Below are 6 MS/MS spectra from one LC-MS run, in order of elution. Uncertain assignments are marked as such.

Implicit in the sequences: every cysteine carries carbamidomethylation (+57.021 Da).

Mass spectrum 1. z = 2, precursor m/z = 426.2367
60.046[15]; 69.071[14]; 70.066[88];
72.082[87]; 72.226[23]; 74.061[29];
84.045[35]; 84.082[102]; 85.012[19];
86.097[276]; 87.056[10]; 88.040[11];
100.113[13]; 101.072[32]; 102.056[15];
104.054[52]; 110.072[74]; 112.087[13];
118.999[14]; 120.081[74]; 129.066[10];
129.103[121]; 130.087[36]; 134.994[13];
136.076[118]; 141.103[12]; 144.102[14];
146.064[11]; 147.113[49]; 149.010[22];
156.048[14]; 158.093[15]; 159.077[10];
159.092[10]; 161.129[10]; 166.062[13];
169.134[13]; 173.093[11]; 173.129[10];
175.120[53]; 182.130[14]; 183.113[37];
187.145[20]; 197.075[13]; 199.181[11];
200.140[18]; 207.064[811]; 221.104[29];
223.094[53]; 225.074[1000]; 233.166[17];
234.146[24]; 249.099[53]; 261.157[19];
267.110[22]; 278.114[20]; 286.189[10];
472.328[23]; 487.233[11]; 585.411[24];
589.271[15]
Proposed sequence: none found

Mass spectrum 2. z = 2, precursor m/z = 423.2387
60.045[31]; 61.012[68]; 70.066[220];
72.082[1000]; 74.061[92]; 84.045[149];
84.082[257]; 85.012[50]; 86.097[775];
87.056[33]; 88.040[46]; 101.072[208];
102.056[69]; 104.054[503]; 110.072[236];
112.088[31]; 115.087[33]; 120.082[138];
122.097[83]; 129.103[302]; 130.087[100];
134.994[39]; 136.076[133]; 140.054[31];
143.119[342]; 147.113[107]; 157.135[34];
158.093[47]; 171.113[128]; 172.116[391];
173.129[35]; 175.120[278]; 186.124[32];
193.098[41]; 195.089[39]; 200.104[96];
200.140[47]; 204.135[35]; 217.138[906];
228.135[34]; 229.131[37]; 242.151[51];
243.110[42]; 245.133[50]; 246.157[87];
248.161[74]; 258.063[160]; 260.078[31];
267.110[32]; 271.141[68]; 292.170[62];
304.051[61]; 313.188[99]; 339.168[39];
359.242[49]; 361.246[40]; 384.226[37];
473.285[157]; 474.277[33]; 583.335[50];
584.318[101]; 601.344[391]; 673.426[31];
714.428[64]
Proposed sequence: MIQNLAR
Confidence: 95%
Bonds covered: 6 of 6
Protein's organism: Kuenenia stuttgartiensis
Interpreted peaks:
  217.138 a2
  86.097 imm L/I
  104.054 imm M
  601.344 y5
  175.120 y1
  101.072 imm Q
  473.285 y4
  84.045 imm Q-NH3
  584.318 y5-NH3
  246.157 y2
  714.428 y6
  245.133 b2
  359.242 y3
  158.093 y1-NH3
  229.131 y2-NH3
  87.056 imm N
  112.088 imm R-NH3

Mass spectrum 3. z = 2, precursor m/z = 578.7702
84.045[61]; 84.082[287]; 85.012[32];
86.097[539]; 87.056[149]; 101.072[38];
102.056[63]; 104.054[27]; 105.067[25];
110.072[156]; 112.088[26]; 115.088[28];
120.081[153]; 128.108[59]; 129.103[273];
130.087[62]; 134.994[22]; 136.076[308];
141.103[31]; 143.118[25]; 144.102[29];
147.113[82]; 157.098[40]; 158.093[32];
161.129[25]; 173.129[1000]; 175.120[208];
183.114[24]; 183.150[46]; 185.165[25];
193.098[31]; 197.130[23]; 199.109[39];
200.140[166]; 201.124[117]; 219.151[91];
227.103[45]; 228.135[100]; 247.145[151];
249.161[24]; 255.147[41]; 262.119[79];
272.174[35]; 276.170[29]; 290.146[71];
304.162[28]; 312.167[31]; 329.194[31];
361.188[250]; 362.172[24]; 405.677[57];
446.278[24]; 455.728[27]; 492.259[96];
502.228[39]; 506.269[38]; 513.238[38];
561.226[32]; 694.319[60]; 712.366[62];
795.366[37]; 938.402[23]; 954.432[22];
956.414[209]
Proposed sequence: not identified

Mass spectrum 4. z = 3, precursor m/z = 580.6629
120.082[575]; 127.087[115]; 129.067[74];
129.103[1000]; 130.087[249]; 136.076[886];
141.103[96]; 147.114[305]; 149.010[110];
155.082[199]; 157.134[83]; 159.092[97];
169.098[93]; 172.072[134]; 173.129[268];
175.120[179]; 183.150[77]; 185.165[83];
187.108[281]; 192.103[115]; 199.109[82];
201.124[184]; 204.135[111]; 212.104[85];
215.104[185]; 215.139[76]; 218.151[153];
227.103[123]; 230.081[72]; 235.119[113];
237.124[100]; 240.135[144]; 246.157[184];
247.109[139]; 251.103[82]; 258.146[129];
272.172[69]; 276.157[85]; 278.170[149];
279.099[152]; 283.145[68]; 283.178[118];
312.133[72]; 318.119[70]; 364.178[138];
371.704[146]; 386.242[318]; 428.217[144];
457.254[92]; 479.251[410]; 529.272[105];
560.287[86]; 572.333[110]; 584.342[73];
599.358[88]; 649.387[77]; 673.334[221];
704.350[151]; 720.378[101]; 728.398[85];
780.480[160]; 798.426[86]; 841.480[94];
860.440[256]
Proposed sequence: NGGTIAGTVKLEGGVPAAK
Confidence: 90%
Bonds covered: 8 of 18
Interpreted peaks:
  129.103 y1-H2O
  386.242 y4
  147.114 y1
  130.087 y1-NH3
  201.124 y2-NH3
  218.151 y2
  172.072 b2
  841.480 y9
  599.358 y7
  728.398 y8
  649.387 y14(2+)
  312.133 b4-H2O

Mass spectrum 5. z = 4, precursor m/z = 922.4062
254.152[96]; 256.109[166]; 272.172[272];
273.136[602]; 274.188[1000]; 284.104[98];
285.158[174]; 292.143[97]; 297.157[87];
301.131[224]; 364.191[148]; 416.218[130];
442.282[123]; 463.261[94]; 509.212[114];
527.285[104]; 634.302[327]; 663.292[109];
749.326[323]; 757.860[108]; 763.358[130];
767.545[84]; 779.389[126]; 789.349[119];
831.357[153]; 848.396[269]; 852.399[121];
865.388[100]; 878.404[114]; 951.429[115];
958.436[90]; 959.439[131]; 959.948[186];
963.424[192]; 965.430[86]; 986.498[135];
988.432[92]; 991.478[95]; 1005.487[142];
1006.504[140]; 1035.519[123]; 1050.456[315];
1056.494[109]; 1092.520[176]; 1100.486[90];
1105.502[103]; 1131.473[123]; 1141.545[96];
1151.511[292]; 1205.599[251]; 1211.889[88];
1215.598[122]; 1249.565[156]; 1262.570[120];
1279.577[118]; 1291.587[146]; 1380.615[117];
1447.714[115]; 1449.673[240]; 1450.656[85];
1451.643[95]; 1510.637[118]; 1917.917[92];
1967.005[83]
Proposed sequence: none found

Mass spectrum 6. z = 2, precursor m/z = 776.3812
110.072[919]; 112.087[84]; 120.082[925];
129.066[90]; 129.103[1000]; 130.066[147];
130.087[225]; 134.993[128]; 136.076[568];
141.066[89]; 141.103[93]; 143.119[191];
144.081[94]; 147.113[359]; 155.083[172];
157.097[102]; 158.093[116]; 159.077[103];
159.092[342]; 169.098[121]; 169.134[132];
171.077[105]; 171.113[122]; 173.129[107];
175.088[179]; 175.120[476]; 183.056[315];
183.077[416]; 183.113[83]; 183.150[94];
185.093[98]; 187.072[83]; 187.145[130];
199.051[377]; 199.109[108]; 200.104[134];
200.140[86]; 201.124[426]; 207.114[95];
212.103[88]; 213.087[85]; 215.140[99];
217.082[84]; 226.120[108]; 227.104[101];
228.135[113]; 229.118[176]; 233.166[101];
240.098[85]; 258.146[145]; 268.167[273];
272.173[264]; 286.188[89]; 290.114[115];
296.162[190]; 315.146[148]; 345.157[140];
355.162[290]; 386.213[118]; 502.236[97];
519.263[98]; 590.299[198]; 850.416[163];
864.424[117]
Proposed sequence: unidentified

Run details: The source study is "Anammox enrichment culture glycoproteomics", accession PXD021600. The study covers Candidatus Kuenenia stuttgartensis and Candidatus Brocadia sapporoensis. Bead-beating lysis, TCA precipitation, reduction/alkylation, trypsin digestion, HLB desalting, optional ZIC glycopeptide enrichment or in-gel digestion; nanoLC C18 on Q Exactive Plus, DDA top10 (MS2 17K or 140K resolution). Recorded for this sample: material: enrichment culture biomass. The protease here was trypsin. Ion dissociation was performed by HCD.